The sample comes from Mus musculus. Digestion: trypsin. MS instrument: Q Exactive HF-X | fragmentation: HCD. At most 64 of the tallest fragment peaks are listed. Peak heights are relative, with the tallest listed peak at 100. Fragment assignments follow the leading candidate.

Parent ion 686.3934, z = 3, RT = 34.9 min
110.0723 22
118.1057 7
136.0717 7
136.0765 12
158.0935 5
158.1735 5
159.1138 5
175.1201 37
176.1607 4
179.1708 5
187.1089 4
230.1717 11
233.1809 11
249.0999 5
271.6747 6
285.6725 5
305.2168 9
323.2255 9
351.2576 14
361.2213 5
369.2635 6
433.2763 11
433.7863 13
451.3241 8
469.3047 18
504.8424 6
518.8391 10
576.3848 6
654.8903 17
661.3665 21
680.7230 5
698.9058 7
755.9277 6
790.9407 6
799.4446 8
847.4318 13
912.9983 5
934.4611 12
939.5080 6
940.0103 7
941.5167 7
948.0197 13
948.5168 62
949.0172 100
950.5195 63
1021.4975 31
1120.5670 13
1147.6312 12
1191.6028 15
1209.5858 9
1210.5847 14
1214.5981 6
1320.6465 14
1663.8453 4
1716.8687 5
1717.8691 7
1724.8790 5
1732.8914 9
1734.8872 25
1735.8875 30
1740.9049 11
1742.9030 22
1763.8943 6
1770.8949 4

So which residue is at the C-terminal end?
R = arginine.

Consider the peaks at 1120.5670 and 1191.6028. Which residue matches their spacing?
Delta = 71.0358; match: alanine (A) (residue mass 71.0371).

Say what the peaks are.
158.09: y1-NH3+; 175.12: y1+; 305.22: tag ion; 361.22: y3+; 369.26: b1++; 433.79: b2++; 469.30: b3++; 518.84: b4++; 661.37: y7+; 680.72: p-NH3+++; 698.91: b8++; 755.93: b10++; 799.44: b11++; 847.43: y9+; 934.46: y10+; 1021.50: y11+; 1120.57: y12+; 1191.60: y13+; 1320.65: y14+

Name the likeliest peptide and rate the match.
[TMTpro]-K[TMTpro]EAVSSGEGGSVSVR (99%)

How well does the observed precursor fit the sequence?
The calculated m/z comes out at 686.3876, for an error of +8.4 ppm.

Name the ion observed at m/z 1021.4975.
m/z 1021.4975 is identified as y11+, representing the last 11 residues (SSGEGGSVSVR), charge 1+.

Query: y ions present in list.
y1, y3, y7, y9, y10, y11, y12, y13 and y14.